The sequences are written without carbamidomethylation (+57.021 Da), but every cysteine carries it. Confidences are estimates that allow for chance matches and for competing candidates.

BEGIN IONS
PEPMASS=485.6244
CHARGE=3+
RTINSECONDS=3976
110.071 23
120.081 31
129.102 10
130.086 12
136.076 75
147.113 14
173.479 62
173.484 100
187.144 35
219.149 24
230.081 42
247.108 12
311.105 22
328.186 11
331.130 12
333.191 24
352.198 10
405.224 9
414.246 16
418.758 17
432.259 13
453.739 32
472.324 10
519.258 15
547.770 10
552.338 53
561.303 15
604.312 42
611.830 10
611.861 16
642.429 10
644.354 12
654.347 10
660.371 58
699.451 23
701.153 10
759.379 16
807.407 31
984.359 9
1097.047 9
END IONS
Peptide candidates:
1) TLHPAVHGGILAIR (very likely)
Monoisotopic mass: 1453.8518 Da
Precursor mass error: -0.3 ppm
Explained intensity: 20%
Cleavages seen: 6 of 13
Protein: MGS-like domain-containing protein (CHLRE_12g537581v5, A0A2K3D597)
Residues: 143-156
Taxon: Chlamydomonas reinhardtii
Measured neutral mass: 1453.851 Da
Fragment annotation:
y4	472.324
y6	642.429
y7	699.451
y8++	418.758
y11++	552.338
y12+++	414.246
b3	352.198
a2	187.144
Imm-H	110.071

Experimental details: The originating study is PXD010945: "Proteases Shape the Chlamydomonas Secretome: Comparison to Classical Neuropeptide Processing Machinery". The sample under study is from Chlamydomonas reinhardtii. The sample: material: soluble secretome of mating gametes; extract: SDS-PAGE gel slice, tryptic digest. Proteins were digested with trypsin. Acquisition: HCD on Orbitrap Fusion.